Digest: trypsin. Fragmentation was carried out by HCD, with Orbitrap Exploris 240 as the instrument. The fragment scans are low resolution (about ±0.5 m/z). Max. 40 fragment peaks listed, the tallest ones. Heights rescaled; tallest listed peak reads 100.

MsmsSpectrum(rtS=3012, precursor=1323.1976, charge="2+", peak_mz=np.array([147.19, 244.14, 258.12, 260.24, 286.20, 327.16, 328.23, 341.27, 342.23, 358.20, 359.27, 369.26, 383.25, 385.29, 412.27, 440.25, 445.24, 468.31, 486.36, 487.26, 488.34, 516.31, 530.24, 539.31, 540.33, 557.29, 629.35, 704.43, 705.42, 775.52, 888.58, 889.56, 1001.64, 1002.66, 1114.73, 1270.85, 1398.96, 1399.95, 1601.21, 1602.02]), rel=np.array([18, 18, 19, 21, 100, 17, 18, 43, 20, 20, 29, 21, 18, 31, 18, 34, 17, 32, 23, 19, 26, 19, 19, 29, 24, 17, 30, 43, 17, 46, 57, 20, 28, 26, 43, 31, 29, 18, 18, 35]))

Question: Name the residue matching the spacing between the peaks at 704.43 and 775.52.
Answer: Between the peaks lies a gap of 71.09, matching alanine (A), for which the residue mass is 71.04.

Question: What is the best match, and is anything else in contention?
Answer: DGLVTAGSSSGISDGAGVIILASEEVIK
ID confidence: 99%
Runners-up: none found

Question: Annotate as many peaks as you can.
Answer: 147.19 = y1, 258.12 = a3, 260.24 = y2, 286.20 = b3, 341.27 = y3-H2O, 359.27 = y3, 385.29 = b4, 468.31 = b5-H2O, 486.36 = b5, 488.34 = y4, 539.31 = b6-H2O, 557.29 = b6, 704.43 = y6, 705.42 = y6 isotope, 775.52 = y7, 888.58 = y8, 889.56 = y8 isotope, 1001.64 = y9, 1114.73 = y10, 1270.85 = y12, 1398.96 = y14, 1399.95 = y14 isotope

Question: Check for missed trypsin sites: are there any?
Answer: No missed sites.

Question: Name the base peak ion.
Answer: m/z 286.20, ion b3, the first 3 residues (DGL), charge 1+.